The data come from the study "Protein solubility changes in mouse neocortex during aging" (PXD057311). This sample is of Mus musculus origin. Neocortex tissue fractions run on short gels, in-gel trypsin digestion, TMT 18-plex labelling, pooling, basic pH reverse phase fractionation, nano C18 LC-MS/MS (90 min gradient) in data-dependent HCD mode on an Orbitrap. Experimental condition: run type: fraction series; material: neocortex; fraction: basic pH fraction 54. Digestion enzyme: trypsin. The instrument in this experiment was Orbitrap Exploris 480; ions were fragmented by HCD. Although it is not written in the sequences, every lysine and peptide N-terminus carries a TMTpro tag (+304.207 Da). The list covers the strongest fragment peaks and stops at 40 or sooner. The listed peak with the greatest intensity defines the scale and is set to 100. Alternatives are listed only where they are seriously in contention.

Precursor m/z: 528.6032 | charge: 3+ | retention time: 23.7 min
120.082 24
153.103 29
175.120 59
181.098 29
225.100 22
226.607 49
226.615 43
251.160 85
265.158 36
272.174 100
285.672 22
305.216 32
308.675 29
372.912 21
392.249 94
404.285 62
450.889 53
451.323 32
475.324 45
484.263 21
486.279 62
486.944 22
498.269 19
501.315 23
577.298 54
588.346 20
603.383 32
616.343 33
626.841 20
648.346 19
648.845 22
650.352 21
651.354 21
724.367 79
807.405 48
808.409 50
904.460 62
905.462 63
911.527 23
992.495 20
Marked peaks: immonium F at 120.082; b2^2 at 265.158; cleaved tag at 305.216; b3^2 at 308.675; b1 at 392.249; a2 at 501.315; y5 at 577.298; a3 at 588.346; b3 at 616.343; y6 at 724.367; y7-CH4SO at 807.405; y7-CH4SO iso1 at 808.409; y8-CH4SO at 904.460; y8-CH4SO iso1 at 905.462
Possible identities:
1. SHSPM[+15.9949]FSTVRD [0.99]
Modified residues: oxidation on M5
Chemical formula: C61[13C]7H107N17[15N]2O22S
Calculated monoisotopic mass: 1582.7734 Da
Error: +9.0 ppm
Backbone bonds with an ion: 5 of 10
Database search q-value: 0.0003
Order not fixed by the main ion series: P4-M5, S7-D11